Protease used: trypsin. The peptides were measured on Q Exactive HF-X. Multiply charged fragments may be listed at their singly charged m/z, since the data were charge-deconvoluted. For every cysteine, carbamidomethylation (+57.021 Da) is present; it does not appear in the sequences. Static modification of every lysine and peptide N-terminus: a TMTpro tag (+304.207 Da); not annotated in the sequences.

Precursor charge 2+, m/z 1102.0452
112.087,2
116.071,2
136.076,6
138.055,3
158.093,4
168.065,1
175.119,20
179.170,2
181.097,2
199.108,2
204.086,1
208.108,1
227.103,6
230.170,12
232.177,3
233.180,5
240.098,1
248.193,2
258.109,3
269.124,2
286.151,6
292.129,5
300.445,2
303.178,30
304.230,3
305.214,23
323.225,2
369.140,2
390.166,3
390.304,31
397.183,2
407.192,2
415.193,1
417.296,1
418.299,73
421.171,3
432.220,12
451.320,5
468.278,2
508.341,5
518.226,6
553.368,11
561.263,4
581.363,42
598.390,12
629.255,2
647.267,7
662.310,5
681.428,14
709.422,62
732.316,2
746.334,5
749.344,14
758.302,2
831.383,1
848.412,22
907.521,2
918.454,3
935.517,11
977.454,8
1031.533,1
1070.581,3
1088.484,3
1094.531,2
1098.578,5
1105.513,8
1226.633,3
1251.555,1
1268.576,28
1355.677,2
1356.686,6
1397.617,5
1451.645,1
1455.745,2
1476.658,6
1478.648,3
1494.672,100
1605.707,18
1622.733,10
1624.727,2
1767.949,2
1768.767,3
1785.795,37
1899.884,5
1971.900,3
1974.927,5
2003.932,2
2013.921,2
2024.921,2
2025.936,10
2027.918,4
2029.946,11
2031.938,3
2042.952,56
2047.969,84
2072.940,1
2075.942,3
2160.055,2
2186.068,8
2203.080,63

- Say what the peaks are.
  Imm-R-17 at 112.087, Imm-Y at 136.076, y1-17 at 158.093, y1 at 175.119, internal-PE-28 at 199.108, internal-PE at 227.103, internal-QE-18 at 240.098, internal-QE at 258.109, y2-17 at 286.151, internal-YQ at 292.129, y2 at 303.178, tag ion at 305.214, internal-PEY at 390.166, a1 at 390.304, y3-17 at 415.193, b1 at 418.299, internal-EYQ at 421.171, y3 at 432.220, internal-YQPE at 518.226, a2 at 553.368, y4 at 561.263, b2 at 581.363, internal-PEYQE at 647.267, y5 at 662.310, a3 at 681.428, b3 at 709.422, y6-17 at 732.316, internal-PEYQEV at 746.334, y6 at 749.344, y7-17 at 831.383, y7 at 848.412, a5 at 907.521, b5 at 935.517, y8 at 977.454, a6 at 1070.581, y9-17 at 1088.484, b6 at 1098.578, y9 at 1105.513, b7 at 1226.633, y10-17 at 1251.555, y10 at 1268.576, b8 at 1355.677, y11 at 1397.617, y12-18 at 1476.658, y12 at 1494.672, y13-17 at 1605.707, y13 at 1622.733, y14-17 at 1768.767, y14 at 1785.795, parent at 2203.080

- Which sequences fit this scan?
  LYQPEYQEVSTEEQR
Reliability: very strong, 99%
Runners-up: none in contention

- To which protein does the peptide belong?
  Hypoxia up-regulated protein 1 (HYOU1, Q9Y4L1), residues 754 to 768.